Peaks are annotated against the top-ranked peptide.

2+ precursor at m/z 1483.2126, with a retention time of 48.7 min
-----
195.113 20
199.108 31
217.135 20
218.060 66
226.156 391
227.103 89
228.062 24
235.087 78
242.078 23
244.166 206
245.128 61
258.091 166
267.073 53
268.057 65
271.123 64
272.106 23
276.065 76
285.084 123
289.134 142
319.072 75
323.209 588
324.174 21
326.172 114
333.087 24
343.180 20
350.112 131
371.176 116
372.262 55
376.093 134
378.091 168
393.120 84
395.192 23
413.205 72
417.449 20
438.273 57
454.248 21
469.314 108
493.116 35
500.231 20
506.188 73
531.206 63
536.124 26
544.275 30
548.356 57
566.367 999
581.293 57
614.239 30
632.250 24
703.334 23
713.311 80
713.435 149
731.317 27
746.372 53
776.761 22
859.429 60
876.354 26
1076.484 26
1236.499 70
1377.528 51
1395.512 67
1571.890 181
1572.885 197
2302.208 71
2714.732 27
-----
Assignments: 244.166 is y2 +PK, 372.262 is y3 +K, 469.314 is y4 +P, 566.367 is y5 +P, 713.435 is y6 +F, 1571.890 is y14, 2302.208 is y20, 319.072 is b2 +[Carbamyl]-DC[Carbamidomethyl], 376.093 is b3 +G, 536.124 is b4 +C[Carbamidomethyl], 226.156 is y2-H2O, 323.209 is internal PPK, 326.172 is internal VPE, 371.176 is internal PC[Carbamidomethyl]I, 378.091 is internal C[Carbamidomethyl]GC[Carbamidomethyl], 413.205 is internal PEVS, 506.188 is internal C[Carbamidomethyl]GC[Carbamidomethyl]K, 531.206 is internal PC[Carbamidomethyl]IC[Carbamidomethyl], 1572.885 is y14 iso1
Putative peptide: [Carbamyl]-DC[Carbamidomethyl]GC[Carbamidomethyl]KPC[Carbamidomethyl]IC[Carbamidomethyl]TVPEVSSVFIFPPKPK (unlikely, 30%); none of these (likely, 70%)
Precursor neutral mass: 2964.411 Da

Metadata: The sample derives from Homo sapiens. Experimental condition: strain: HUDEP-2. Digestion of the proteins employed trypsin. Instrument and fragmentation method: Q Exactive, HCD.